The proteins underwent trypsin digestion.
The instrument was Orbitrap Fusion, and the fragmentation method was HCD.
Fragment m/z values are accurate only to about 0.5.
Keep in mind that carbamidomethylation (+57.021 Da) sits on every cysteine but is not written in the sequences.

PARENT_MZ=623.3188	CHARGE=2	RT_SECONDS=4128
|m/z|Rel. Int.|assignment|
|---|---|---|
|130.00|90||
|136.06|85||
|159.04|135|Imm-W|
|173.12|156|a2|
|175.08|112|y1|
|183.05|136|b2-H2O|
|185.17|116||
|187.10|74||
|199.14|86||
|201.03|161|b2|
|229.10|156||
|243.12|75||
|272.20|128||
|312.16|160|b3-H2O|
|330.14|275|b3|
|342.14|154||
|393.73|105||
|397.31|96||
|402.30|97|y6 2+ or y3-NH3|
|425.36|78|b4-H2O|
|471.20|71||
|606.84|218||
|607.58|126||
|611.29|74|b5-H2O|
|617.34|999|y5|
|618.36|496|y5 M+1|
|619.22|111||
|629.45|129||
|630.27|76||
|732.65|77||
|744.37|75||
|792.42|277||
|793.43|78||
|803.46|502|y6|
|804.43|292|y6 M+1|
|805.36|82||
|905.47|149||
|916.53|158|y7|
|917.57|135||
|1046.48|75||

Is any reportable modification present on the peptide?
Negative.

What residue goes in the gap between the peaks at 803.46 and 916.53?
Peak-to-peak difference 113.07; matches leucine or isoleucine (L/I), residue mass 113.08.

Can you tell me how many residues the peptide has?
A total of 10 residues.

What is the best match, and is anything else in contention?
EAELWPTMLR
Confidence: 99%

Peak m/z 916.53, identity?
Peak at m/z 916.53, assigned y7: the last 7 residues (LWPTMLR), charge 1+.